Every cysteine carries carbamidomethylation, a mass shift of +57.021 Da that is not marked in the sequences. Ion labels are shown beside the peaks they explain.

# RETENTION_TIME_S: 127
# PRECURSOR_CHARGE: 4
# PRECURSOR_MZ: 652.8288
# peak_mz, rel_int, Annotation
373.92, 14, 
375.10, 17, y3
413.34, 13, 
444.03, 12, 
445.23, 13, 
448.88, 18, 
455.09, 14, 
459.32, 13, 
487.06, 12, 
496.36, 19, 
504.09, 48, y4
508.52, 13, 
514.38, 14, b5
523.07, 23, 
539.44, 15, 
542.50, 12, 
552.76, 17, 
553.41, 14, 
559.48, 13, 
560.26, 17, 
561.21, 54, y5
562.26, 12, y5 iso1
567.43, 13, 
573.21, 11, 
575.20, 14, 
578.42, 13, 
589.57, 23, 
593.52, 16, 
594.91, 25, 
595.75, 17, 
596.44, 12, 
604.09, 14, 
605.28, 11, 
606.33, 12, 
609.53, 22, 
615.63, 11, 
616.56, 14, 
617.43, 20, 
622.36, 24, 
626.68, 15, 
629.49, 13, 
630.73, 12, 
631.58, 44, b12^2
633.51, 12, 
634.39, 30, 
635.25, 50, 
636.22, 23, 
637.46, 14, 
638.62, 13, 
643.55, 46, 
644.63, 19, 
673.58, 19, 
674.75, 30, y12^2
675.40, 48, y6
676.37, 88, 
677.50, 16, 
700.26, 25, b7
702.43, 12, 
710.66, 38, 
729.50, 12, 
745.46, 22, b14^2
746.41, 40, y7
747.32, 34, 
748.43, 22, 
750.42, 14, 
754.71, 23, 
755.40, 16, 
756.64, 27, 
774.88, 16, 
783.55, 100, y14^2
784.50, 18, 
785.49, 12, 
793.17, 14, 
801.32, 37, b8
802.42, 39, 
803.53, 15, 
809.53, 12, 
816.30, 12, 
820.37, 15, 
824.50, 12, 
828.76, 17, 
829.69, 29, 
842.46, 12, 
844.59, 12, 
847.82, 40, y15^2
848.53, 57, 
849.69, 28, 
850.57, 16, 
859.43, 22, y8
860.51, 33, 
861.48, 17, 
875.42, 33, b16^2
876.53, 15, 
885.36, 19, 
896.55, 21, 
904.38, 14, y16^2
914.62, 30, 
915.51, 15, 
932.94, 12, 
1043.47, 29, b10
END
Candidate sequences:
#1 LDIATGETIEFAEVLM[Oxidation]IANGEEVK (almost certain)
Modifications: oxidation on M16
Formula: C114H186N26O41S
Precursor mass error: -4.9 ppm
Intensity explained: 28%
Bonds covered: 13 of 23
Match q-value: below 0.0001

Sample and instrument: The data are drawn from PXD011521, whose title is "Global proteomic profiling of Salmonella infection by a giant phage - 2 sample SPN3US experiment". Digestion was done with trypsin. Spectra were acquired on LTQ Orbitrap Velos. Fragment tolerance: 0.5 m/z.